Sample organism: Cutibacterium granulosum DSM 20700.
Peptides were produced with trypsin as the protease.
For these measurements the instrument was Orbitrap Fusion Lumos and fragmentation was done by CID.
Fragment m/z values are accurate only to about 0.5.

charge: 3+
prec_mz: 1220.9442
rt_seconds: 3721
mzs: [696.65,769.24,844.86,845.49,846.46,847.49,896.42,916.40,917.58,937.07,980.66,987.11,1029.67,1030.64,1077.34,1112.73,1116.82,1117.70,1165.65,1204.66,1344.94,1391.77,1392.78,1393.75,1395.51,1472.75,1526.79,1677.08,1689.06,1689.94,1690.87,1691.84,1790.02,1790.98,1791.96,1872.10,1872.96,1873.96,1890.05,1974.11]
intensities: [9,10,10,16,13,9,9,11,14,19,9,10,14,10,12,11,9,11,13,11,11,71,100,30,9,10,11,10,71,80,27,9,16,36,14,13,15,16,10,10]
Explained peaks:
846.46	y6+
1165.65	y9+
1391.77	y11+
696.65	y11++
1689.06	y14+
1790.02	y15+
980.66	y17++
1029.67	b9+
1116.82	b10+
1872.10	b17+
987.11	b18++
1472.75	y12-H2O+
1077.34	b20-H2O++
847.49	y6+ isotope
1030.64	b9+ isotope
1689.94	y14+ isotope
1872.96	b17+ isotope
Shortlist:
- IRQDNAAFLSQNITEAVTPTVPEGYVHVYHQY (confidence 0.90)
Modifications: none
Calculated monoisotopic mass: 3659.8009 Da
Precursor error: +2.7 ppm
Matched intensity: 48%
Bonds covered: 8 of 31
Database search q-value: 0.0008
Neutral mass: 3659.811 Da
Stretches of unproven order: I1-L9, Q11-E15, A16-V17, P19-V21, P22-E23, G24-V26, H27-Y32